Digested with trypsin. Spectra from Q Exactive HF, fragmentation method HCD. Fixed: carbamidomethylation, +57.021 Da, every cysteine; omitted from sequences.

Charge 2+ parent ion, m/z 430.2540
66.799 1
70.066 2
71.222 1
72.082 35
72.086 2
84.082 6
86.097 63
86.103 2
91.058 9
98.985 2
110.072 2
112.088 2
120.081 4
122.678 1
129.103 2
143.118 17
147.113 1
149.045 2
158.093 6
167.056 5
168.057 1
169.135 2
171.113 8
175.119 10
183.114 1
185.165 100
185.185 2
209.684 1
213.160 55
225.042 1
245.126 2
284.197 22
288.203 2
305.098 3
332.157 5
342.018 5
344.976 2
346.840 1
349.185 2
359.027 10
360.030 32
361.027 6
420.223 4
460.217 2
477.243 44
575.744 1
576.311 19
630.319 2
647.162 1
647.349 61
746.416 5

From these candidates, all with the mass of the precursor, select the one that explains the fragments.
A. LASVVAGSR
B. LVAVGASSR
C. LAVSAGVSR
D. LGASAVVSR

Option B. Matches among the b and y ions: 2 for A, 9 for B, 4 for C and 3 for D.

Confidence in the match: 0.99
Peak identities:
a2 185.165
immonium L/I 86.097
y7 647.349
b2 213.160
y5 477.243
immonium V 72.082
b3 284.197
y6 576.311
VA-CO internal 143.118
y1 175.119
VA internal 171.113
y1-NH3 158.093
y3-NH3 332.157
y8 746.416
y4 420.223
y3 349.185
y2-NH3 245.126
y7-NH3 630.319
y5-NH3 460.217
immonium R-NH3 112.088